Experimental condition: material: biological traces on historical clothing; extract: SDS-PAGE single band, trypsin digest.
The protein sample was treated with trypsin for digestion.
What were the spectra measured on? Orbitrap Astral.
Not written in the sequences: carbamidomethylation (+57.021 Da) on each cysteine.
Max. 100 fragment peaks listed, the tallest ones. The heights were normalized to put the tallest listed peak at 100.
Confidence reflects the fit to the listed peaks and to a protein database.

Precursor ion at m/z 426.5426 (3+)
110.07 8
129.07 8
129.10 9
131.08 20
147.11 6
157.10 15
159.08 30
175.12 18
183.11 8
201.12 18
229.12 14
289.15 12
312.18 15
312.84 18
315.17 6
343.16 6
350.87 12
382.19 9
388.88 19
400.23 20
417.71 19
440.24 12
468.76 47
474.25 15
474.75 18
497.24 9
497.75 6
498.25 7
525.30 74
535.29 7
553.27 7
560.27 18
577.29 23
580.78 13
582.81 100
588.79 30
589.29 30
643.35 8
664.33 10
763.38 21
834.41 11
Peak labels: 159.08 [b2]; 589.29 [y10^2 iso1]; 588.79 [y10^2]; 577.29 [y4]; 763.38 [y5]; 131.08 [a2]; 417.71 [y6^2]; 175.12 [y1]; 560.27 [y9^2]; 474.25 [y7^2]; 312.18 [y2]; 289.15 [y4^2]; 440.24 [y3]; 834.41 [y6]; 382.19 [y5^2]; 110.07 [imm(H)]; 343.16 [int. GGDI]
Interpretation: TGGDIAWHQHR
Estimated confidence: very high, 99%
Modified residues: none
Calculated mass: 1276.6061 Da
Mass error: -0.1 ppm
Explained intensity: 39%
Cleavages seen: 9 of 10
Order taken from the database: G3-D4